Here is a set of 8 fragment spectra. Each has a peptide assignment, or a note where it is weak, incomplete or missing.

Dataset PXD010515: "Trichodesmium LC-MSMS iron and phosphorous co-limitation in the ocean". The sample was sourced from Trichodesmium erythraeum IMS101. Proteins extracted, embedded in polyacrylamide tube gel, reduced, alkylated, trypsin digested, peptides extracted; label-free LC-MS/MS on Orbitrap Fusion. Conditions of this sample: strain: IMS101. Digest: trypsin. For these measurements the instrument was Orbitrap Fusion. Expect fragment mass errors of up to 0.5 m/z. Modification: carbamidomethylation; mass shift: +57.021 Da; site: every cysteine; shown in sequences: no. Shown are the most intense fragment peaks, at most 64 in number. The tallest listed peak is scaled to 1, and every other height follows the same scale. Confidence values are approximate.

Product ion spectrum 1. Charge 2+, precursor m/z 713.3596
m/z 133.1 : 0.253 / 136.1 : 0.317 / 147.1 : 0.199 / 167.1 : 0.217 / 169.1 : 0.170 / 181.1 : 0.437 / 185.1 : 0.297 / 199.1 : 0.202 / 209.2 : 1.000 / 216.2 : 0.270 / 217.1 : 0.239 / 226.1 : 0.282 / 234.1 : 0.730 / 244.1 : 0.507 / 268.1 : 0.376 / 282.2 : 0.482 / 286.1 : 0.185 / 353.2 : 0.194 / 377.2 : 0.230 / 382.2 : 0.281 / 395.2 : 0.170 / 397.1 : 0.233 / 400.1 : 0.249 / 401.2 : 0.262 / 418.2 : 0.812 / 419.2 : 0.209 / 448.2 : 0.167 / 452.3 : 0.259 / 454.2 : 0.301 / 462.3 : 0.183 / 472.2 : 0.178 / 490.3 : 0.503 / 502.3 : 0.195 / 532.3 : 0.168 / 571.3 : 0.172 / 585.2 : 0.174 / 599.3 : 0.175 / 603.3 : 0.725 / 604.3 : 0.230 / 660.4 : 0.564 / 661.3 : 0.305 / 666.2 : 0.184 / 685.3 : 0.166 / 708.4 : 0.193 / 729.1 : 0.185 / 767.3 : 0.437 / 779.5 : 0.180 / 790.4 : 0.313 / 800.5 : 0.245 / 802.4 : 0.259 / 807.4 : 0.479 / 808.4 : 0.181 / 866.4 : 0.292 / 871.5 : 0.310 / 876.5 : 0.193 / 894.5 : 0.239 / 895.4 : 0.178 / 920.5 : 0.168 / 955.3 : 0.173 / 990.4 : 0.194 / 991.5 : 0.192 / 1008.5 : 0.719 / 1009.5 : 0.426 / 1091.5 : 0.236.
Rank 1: HAPAILGFSNPSTN
Confidence: very strong, 99%
Modified residues: none
Peak labels:
133.1,y1
181.1,a2
209.2,b2
234.1,y2
377.2,b4
400.1,y4-H2O
401.2,y4-NH3
418.2,y4
419.2,y4 isotope
462.3,a5
472.2,b5-H2O
490.3,b5
532.3,y5
603.3,b6
604.3,b6 isotope
660.4,b7
661.3,b7 isotope
807.4,b8
808.4,b8 isotope
876.5,b9-H2O
894.5,b9
990.4,b10-H2O
1008.5,b10
1009.5,b10 isotope

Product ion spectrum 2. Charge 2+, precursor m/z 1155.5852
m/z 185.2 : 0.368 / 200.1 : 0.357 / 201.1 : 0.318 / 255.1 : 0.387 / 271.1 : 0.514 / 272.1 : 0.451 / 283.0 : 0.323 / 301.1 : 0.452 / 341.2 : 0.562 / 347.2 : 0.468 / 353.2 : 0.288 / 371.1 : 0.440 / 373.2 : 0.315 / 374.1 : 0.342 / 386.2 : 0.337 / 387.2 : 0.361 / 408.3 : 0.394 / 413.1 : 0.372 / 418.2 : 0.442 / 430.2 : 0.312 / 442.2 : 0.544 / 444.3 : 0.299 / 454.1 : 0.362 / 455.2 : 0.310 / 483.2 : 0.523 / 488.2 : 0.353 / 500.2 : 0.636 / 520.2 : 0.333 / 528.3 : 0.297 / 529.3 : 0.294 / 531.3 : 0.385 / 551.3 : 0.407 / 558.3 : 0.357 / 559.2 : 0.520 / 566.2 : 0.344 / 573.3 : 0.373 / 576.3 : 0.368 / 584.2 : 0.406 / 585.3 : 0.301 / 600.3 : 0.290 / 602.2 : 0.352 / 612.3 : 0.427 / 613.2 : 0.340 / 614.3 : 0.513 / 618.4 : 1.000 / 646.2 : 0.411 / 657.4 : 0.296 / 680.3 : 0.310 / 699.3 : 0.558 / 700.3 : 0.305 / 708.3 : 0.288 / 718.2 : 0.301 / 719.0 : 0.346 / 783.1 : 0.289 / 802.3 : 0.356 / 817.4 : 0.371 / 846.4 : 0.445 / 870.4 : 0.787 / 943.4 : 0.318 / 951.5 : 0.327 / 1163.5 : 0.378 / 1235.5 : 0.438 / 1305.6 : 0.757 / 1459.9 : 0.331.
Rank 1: QAAQTFSTAVAAGMELDSIAVTK
Confidence: strong, 90%
Modified residues: none
Protein match: Peptidase S8 and S53, subtilisin, kexin, sedolisin (Tery_2362, Q112J2)
Location: 590-612
Peak labels:
200.1,b2
271.1,b3
347.2,y3
418.2,y4
483.2,b5-NH3
500.2,b5
531.3,y5
600.3,y6-H2O
618.4,y6
817.4,b8-H2O
846.4,y8
1163.5,y11
1305.6,y13

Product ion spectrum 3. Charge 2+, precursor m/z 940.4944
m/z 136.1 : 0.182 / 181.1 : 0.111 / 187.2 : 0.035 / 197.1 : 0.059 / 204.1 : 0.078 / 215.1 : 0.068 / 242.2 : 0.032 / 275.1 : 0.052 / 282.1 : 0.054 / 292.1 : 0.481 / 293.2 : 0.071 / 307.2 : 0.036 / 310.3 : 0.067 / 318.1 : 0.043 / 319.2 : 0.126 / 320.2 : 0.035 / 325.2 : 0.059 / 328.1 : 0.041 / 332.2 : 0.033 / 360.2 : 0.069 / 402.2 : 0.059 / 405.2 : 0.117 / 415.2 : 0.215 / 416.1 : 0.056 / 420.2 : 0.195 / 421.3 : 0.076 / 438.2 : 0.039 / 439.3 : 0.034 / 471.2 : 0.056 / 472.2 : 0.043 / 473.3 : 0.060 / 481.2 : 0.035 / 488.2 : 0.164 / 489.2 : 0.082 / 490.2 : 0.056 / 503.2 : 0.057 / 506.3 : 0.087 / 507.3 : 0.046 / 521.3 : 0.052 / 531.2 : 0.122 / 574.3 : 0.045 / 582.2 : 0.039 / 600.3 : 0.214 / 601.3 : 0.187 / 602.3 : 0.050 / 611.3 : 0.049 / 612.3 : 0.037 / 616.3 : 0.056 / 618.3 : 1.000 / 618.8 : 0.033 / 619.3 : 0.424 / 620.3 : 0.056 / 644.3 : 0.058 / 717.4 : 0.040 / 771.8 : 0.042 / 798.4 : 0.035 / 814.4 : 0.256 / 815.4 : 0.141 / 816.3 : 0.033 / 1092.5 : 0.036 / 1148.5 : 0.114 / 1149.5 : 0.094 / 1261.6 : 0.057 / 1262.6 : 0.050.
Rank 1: YQITILGGGYPVPTTN[Deamidated]GK
Confidence: strong, 95%
Modified residues: deamidation on N16
Protein match: Nitrilase/cyanide hydratase and apolipoprotein N-acyltransferase (Tery_1632, Q115B6)
Location: 76-93
Peak labels:
187.2,y2-NH3
204.1,y2
275.1,b2-NH3
292.1,b2
319.2,y3
402.2,y4-H2O
405.2,b3
420.2,y4
421.3,y4 isotope
488.2,b4-H2O
503.2,y5-H2O
506.3,b4
521.3,y5
600.3,y6-H2O
618.3,y6
717.4,y7
814.4,y8
815.4,y8 isotope
1148.5,y12
1149.5,y12 isotope
1261.6,y13
1262.6,b12

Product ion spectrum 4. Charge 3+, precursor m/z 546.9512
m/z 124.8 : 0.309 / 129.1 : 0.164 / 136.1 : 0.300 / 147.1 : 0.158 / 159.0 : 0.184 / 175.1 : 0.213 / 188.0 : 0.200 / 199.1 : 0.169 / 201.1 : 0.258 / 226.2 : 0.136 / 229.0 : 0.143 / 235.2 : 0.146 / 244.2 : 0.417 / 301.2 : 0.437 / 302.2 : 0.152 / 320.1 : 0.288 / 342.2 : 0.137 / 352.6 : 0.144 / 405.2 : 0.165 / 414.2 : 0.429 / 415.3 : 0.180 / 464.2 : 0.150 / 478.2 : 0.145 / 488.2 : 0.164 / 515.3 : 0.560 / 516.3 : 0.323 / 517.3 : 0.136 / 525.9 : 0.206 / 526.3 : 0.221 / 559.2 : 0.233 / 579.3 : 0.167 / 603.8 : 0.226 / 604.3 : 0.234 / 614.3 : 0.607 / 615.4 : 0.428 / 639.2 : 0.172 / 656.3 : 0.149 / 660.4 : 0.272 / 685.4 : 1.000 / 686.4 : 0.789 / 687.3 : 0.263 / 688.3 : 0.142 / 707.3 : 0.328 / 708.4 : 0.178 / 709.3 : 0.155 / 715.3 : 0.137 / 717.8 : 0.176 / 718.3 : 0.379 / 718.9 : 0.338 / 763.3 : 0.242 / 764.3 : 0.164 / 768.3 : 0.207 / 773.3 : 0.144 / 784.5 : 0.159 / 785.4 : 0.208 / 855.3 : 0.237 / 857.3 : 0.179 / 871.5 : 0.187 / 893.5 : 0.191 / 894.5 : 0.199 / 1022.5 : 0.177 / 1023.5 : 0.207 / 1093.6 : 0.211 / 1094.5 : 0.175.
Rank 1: GM[Oxidation]DILAESVAVTLGPK with a sodium ion in place of a proton (+21.982 Da) (unlocalised)
Confidence: strong, 90%
Protein match: Chaperonin GroEL 2 (groEL2, Q10WQ4)
Location: 18-33
Peak labels:
129.1,y1-H2O
147.1,y1
226.2,y2-H2O
244.2,y2
301.2,y3
320.1,b3
405.2,a4
414.2,y4
515.3,y5
603.8,y12²⁺
614.3,y6
660.4,y13²⁺
685.4,y7
718.3,y14²⁺
768.3,b7
784.5,y8
855.3,b8
871.5,y9
1022.5,y10
1093.6,y11
1094.5,y11 isotope

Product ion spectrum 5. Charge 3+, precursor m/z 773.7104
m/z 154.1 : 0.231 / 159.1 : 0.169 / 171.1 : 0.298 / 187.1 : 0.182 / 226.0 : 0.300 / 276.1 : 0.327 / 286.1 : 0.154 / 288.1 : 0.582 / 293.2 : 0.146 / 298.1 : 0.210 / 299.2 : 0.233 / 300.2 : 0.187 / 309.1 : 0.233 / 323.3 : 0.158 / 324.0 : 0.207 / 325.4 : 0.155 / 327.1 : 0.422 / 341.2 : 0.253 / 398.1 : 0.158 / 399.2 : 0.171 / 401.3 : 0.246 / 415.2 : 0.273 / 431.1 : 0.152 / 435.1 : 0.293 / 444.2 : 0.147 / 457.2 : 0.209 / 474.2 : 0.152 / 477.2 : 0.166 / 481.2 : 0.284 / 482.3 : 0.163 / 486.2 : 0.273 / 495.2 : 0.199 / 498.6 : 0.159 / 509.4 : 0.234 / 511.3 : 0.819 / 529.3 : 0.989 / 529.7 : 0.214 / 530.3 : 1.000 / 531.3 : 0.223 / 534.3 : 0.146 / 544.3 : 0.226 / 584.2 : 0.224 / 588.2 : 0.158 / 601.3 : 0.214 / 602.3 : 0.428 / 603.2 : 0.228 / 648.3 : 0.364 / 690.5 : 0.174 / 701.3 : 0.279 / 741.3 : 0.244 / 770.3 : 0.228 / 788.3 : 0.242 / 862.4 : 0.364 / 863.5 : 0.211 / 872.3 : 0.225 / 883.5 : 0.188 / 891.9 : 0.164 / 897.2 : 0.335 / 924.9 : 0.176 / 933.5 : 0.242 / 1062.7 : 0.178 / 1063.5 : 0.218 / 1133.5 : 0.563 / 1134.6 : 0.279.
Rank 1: DCPTQVSVEAVAEATIN[Deamidated]CLLK
Confidence: weak, 50%
Also possible: anything else [weak, 50%]
Peak labels:
187.1,b3²⁺ or y3²⁺
276.1,b2
474.2,b4
544.3,b10²⁺
584.2,b5-H2O
602.3,b5
648.3,y5
701.3,b6
770.3,b7-H2O
788.3,b7
862.4,y7
863.5,y7 isotope
933.5,y8
1133.5,y10
1134.6,y10 isotope

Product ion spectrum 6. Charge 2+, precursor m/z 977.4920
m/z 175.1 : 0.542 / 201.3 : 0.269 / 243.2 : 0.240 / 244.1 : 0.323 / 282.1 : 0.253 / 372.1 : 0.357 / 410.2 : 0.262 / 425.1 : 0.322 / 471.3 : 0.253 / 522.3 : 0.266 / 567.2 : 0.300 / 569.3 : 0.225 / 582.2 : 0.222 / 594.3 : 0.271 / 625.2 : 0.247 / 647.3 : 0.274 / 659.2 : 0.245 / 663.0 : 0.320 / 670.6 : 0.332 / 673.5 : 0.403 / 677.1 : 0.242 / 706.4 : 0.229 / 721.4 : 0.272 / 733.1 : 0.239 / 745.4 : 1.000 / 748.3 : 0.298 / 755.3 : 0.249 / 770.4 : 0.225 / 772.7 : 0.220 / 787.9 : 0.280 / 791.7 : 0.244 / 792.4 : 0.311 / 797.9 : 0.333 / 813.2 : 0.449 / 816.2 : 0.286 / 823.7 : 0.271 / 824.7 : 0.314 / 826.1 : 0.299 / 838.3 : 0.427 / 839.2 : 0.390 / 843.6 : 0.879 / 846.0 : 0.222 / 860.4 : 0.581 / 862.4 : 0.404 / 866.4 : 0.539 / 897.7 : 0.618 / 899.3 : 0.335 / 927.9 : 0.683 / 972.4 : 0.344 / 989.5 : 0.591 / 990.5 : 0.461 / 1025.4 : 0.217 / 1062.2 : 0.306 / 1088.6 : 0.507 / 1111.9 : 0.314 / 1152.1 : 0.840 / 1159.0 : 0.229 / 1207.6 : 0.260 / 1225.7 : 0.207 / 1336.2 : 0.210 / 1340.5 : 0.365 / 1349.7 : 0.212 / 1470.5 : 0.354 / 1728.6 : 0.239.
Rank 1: EIELEDHVEN[Deamidated]TGVSLIR
Confidence: very strong, 98%
Modified residues: deamidation on N10
Protein match: Chaperonin GroEL 2 (groEL2, Q10WQ4)
Location: 58-74
Peak labels:
175.1,y1
243.2,b2
372.1,b3
471.3,y4-NH3
569.3,y5-H2O
745.4,y7
838.3,a7
860.4,y8
866.4,b7
989.5,y9
990.5,y9 isotope
1088.6,y10
1207.6,y11-H2O
1225.7,y11
1340.5,y12

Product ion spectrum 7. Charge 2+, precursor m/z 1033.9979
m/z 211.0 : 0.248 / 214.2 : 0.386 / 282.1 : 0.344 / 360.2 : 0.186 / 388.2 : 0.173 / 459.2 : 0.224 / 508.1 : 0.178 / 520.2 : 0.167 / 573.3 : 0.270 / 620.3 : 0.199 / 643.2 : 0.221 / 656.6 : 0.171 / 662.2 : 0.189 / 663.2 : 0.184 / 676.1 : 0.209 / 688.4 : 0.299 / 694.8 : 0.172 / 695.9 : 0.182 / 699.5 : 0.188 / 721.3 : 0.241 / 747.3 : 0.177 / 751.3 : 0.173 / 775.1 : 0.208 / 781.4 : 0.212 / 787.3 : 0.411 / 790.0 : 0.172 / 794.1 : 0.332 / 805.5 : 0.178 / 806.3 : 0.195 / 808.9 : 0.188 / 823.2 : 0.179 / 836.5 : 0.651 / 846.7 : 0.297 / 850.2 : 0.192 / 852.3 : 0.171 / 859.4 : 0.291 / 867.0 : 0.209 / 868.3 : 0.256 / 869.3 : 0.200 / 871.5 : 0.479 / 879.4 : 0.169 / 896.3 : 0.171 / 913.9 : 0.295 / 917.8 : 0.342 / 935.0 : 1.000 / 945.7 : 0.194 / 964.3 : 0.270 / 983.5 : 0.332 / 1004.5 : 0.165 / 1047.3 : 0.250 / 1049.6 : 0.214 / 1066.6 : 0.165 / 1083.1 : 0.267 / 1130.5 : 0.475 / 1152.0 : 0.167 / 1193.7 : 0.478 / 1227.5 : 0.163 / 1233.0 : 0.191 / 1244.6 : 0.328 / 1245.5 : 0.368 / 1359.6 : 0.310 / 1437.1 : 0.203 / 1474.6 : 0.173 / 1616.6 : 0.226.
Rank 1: QIPIAANDNGGNDVN[Deamidated]NVNAR
Confidence: moderate, 75%
Also possible: QIPIAANDNGGNDVNN[Deamidated]VNAR [very weak, 15%]
The fragments leave the site open.
Protein match: Peptidase-like (Tery_0783, Q117X1)
Location: 362-381
Peak labels, assuming the first:
214.2,a2
360.2,y3
459.2,y4
573.3,y5
688.4,y6
787.3,y7
805.5,b8-H2O
806.3,b8-NH3
913.9,y18²⁺
1130.5,y11
1227.5,y12-NH3
1244.6,y12
1359.6,y13

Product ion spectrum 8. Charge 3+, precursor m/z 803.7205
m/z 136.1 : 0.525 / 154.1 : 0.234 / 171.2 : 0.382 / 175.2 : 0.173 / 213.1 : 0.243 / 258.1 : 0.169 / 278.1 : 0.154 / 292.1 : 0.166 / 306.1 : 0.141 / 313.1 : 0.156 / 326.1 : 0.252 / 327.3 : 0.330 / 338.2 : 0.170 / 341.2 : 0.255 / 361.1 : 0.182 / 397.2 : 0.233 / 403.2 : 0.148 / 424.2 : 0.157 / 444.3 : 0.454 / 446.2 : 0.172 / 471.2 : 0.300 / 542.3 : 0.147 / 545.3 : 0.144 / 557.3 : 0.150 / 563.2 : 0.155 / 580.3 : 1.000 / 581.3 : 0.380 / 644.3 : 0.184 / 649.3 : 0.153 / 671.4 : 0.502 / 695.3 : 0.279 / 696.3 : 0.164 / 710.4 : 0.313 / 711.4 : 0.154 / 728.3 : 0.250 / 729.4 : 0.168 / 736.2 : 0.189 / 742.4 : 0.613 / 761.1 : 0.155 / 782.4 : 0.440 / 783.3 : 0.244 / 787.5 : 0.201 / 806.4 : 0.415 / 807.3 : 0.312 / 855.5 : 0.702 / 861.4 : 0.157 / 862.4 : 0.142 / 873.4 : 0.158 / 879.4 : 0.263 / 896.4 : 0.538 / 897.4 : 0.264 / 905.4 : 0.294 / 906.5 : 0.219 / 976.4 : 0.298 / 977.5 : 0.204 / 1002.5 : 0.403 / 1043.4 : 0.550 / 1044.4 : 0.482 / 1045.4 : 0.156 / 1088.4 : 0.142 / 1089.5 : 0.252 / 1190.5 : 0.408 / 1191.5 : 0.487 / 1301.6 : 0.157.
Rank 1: QIAQSSLYQSLFFNSN[Deamidated]NQYR
Confidence: moderate, 75%
Also possible: QIAQSSLYQSLFFNSNN[Deamidated]QYR [very weak, 15%]
The fragments leave the site open.
Protein match: Phycobilisome linker polypeptide (Tery_0999, Q117E7)
Location: 88-107
Peak labels, assuming the first:
136.1,imm(Y)
175.2,y1
313.1,b3
338.2,y2
424.2,b4-NH3
446.2,b8²⁺
563.2,y4-NH3
580.3,y4
581.3,y4 isotope
695.3,y5
696.3,y5 isotope
710.4,b7-H2O
728.3,b7
782.4,y6
783.3,y6 isotope
873.4,b8-H2O
879.4,y7-NH3
896.4,y7
897.4,y7 isotope
1043.4,y8
1089.5,b10-NH3
1190.5,y9